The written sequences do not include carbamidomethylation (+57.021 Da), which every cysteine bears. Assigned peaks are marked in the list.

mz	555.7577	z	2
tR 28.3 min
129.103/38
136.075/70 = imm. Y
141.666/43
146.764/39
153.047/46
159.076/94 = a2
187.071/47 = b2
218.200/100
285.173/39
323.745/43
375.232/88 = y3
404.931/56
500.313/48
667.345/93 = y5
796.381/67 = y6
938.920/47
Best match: DAQEYESLR
Probability correct: 0.99
Formula: C46H71N13O19; Intensity explained: 48%; Bond coverage: 4 of 8; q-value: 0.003; Species: Aspergillus fumigatus; Stretches of unproven order: D1-A2, Y5-E6, S7-R9

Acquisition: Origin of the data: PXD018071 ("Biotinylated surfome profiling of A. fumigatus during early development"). Organism of origin: Aspergillus fumigatus CEA10. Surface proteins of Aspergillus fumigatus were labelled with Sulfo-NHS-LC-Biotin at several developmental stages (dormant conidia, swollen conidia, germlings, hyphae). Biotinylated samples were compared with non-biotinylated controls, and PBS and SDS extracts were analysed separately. Recorded for this sample: strain: CEA10; extract: SDS buffer extract. Protease for the digest: trypsin. Instrument = Q Exactive HF.